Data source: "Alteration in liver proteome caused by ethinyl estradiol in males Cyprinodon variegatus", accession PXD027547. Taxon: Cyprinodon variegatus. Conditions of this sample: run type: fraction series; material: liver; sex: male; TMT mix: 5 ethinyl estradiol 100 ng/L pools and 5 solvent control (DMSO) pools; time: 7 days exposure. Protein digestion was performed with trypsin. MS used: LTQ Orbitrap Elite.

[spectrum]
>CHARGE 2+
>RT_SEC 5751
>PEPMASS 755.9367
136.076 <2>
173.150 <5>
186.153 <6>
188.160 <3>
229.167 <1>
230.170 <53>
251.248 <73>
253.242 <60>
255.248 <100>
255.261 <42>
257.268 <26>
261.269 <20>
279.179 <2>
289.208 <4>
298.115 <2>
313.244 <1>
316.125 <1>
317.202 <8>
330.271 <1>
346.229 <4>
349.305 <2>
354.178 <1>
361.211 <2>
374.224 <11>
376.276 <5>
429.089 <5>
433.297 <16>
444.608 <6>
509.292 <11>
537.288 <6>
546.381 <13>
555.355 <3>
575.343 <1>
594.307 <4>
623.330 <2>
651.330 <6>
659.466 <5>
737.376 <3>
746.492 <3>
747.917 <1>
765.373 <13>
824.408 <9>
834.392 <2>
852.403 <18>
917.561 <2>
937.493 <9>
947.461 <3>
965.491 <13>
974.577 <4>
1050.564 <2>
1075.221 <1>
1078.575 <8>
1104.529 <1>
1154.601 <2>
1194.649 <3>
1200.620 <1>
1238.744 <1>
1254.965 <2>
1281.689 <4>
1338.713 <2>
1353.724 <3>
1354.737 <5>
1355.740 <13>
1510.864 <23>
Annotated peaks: 136.076: immonium Y; 230.170: whole tag; 289.208: a1+; 316.125: internal-GGNS; 317.202: b1+; 346.229: a2+; 374.224: b2+; 376.276: y1+; 433.297: y2+; 509.292: a3+; 537.288: b3+; 546.381: y3+; 594.307: b4+; 623.330: a5+; 651.330: b5+; 659.466: y4+; 737.376: a6+; 746.492: y5+; 765.373: b6+; 824.408: a7+; 834.392: b7-H2O+; 852.403: b7+; 917.561: y7+; 937.493: a8+; 965.491: b8+; 974.577: y8+; 1078.575: b9+; 1510.864: precursor+
Sequence: [TMT6plex]-SGYGGNSLLGK[TMT6plex]
Estimated confidence: confident, 99%
Elemental formula: C61[13C]8H113N15[15N]2O20 | Calculated monoisotopic mass: 1509.8557 Da | Mass error: +2.1 ppm | From protein: phosphoenolpyruvate carboxykinase (GTP) (A0A3Q2FEZ2) | Species: Cyprinodon variegatus | Termini: one end was not made by the enzyme | Order not fixed by the main ion series: none